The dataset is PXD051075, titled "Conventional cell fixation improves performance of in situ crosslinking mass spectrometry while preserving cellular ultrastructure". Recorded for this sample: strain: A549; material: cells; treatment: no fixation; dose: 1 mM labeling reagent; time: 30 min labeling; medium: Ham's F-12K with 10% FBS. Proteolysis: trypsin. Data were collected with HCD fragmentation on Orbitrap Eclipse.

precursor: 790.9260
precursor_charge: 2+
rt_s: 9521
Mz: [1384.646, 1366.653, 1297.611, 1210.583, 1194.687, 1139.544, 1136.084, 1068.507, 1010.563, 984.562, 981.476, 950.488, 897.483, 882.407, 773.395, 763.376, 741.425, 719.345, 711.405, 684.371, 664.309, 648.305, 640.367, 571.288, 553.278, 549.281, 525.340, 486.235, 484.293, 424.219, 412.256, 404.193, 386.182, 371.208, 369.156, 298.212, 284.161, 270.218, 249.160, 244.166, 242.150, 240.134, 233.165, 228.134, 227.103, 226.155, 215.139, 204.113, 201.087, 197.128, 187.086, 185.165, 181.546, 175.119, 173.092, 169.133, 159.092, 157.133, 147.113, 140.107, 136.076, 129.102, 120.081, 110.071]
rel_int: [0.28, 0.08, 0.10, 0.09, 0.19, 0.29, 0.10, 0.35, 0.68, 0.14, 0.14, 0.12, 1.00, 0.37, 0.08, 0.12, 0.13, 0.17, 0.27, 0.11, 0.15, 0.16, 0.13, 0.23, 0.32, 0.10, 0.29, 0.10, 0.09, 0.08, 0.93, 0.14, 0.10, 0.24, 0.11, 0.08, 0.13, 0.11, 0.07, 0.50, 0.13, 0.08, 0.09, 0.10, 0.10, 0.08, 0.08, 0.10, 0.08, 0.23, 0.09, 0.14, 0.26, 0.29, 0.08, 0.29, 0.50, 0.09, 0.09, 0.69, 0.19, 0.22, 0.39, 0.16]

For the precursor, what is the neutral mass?
Mass (neutral) 1579.837 Da, computed as (m/z − 1.00728) × 2.

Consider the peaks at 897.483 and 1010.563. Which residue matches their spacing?
Observed 113.080, residue mass 113.084, matched to leucine or isoleucine (L/I).

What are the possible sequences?
1) EAWK(prop)IWADIPAPK, 0.90

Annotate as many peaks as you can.
129.102: y1-H2O | 147.113: y1 | 159.092: W immonium | 173.092: a2 | 201.087: b2 | 226.155: y2-H2O | 244.166: y2 | 270.218: internal-K(prop)I-CO | 298.212: internal-K(prop)I | 369.156: b3-H2O | 371.208: internal-WK(prop) | 412.256: y4 | 484.293: internal-WK(prop)I | 486.235: internal-IWAD | 525.340: y5 | 553.278: b4-H2O | 571.288: b4 | 640.367: y6 | 684.371: b5 | 711.405: y7 | 897.483: y8 | 1010.563: y9 | 1194.687: y10

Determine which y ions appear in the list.
y1, y2, y4, y5, y6, y7, y8, y9 and y10.

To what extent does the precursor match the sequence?
Theory gives m/z 790.9272; the error is then -1.5 ppm.